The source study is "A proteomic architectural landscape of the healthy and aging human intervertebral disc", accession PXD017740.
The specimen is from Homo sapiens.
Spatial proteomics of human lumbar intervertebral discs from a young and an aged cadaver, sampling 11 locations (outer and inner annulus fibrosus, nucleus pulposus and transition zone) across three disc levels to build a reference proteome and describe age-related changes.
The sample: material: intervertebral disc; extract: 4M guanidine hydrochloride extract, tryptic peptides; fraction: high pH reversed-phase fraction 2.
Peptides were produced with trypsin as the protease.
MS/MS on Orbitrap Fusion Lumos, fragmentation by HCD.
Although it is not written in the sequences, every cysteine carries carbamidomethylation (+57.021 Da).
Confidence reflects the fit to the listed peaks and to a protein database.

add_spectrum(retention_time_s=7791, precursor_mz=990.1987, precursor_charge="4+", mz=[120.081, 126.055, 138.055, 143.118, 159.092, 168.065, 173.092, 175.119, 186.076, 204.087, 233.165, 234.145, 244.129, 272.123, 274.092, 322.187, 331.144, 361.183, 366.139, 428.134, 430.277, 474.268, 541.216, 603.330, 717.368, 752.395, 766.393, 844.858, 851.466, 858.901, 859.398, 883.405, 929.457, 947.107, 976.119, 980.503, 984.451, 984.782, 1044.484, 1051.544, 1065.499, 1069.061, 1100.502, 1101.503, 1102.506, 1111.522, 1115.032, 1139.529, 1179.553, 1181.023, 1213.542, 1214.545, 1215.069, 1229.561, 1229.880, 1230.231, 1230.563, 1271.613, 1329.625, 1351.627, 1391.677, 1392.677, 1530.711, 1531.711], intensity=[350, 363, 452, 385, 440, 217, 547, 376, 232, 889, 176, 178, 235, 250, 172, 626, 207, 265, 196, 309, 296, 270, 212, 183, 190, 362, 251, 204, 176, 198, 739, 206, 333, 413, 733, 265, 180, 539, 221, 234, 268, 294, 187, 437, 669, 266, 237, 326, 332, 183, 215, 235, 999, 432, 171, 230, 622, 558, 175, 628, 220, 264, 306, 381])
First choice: DGVGDVCQDDFDADKVVDKIDVCPENAEVTLTDFR as its M+1 isotope (85%)
PTMs: only the fixed ones | Elemental formula: C166H258N44O64S2 | Taxon: Homo sapiens | Stretches of unproven order: D1-V3, G4-I20, D21-C23, P24-N26, T30-D33
Peaks accounted for: imm(F) at 120.081; y1 at 175.119; a3 at 244.129; b3 at 272.123; y2 at 322.187; y6 at 752.395; y7 at 851.466; y15 2+ at 883.405; y8 at 980.503; y9 at 1051.544; y12 at 1391.677; y12 iso1 at 1392.677